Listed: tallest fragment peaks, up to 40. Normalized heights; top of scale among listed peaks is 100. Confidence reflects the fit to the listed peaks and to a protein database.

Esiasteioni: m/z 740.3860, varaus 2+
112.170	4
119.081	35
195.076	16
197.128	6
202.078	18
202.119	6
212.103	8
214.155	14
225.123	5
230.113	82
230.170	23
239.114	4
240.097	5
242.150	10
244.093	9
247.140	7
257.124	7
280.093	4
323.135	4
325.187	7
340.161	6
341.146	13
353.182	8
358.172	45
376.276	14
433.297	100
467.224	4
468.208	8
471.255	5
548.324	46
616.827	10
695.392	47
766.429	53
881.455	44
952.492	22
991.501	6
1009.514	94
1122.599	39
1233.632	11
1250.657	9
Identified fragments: {"376.276": "y1+", "433.297": "y2+", "548.324": "y3+", "695.392": "y4+", "766.429": "y5+", "881.455": "y6+", "952.492": "y7+", "1009.514": "y8+", "1122.599": "y9+", "1250.657": "y10+", "230.113": "b2+", "358.172": "b3+", "471.255": "b4+", "991.501": "y8-H2O+", "1233.632": "y10-NH3+", "616.827": "y10-H2O++", "212.103": "b2-H2O+", "340.161": "b3-H2O+", "341.146": "b3-NH3+", "202.119": "a2+", "214.155": "QL-CO internal", "242.150": "QL internal", "244.093": "GAD internal", "257.124": "QQ internal", "230.170": "whole tag"}
Interpretation: TQQLGADAFDGK[TMT6plex]
Certainty: 99%
Mods: a TMT 6/10/11-plex tag on K12; Monoisotopic mass: 1478.7568 Da; Intensity explained: 84%; Backbone bonds with an ion: 10 of 11; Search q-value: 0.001; From protein: DUF1569 domain-containing protein (EU348_02930, A0A411DII6); Residues: 110-121; Order not shown by the fragments: T1-Q2

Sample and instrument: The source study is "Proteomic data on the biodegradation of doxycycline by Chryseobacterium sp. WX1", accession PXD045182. The sample is from Chryseobacterium sp. P567. The proteins underwent trypsin digestion. The fragmentation method was HCD, and the measurements were made on Orbitrap Exploris 480.